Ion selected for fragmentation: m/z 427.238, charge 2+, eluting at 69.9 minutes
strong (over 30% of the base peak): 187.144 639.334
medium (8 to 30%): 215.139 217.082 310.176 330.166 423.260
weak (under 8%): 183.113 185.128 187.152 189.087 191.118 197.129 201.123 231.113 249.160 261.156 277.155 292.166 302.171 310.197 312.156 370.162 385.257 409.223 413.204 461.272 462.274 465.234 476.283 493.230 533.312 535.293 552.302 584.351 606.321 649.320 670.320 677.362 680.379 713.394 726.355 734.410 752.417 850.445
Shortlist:
1) TLSELYK (confidence 99%)
Formula: C39H64N8O13 | Intensity explained: 87% | Bond coverage: 5 of 6 | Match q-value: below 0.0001 | Protein match: Lipoprotein, putative (CT1294, Q8KCW3) | Protein positions: 315-321 | Species: Chlorobaculum tepidum | Precursor neutral mass: 852.461 Da | Residues whose order the peaks leave open: Y6-K7
Marked peaks:
mz,ion
187.144,a2
639.334,y5
310.176,y2
217.082,SE internal
330.166,LSE internal
423.260,y3
215.139,b2
752.417,y6
249.160,LY-CO internal
292.166,y2-H2O
189.087,SE-CO internal
312.156,LSE-H2O internal
552.302,y4
302.171,b3
197.129,b2-H2O
277.155,LY internal
201.123,LS internal
493.230,SELY internal
413.204,b4-H2O
183.113,LS-H2O internal
734.410,y6-H2O

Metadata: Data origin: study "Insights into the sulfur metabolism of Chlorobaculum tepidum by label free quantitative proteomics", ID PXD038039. Sample source (organism): Chlorobaculum tepidum TLS. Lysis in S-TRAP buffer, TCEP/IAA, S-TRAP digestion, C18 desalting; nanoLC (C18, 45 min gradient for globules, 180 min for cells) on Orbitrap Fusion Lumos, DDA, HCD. Experimental condition: material: whole cell lysate; time: 40 hours post incubation. The peptides result from digestion with trypsin. Ion dissociation was performed by HCD.